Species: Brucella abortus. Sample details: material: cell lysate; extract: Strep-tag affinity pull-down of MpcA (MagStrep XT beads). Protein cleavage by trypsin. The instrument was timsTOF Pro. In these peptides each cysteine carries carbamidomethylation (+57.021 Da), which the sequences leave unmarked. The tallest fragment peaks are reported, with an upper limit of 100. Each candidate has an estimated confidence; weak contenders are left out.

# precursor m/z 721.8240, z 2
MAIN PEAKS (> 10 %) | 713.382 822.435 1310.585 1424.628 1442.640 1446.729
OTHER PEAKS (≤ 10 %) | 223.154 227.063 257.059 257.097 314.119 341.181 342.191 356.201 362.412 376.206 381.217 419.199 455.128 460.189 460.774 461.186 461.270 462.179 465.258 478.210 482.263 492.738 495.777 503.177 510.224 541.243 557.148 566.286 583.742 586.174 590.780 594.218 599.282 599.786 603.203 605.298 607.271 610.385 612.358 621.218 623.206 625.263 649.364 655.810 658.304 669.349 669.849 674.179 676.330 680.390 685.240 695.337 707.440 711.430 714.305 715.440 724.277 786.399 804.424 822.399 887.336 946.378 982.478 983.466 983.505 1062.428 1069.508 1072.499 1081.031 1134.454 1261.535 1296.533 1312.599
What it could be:
* MNQSCPN[+0.9840]KTSFK | fairly high, 95%
Mods: deamidation on N7; Monoisotopic mass: 1441.6330 Da; Precursor mass error: +0.3 ppm; Explained intensity: 15%; Bond coverage: 7 of 11; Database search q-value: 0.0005; Species: Brucella abortus; Order not fixed by the main ion series: M1-N2, P6-K8, S10-F11
Explained peaks: y3+ (381.217), y4+ (482.263), y7+ (822.435), y8+ (982.478), y9+ (1069.508), y10++ (599.282), b4+ (461.186), b5+ (621.218), b9+ (1062.428), b11+ (1296.533), y7-H2O+ (804.424), y10-NH3++ (590.780), b5-H2O+ (603.203)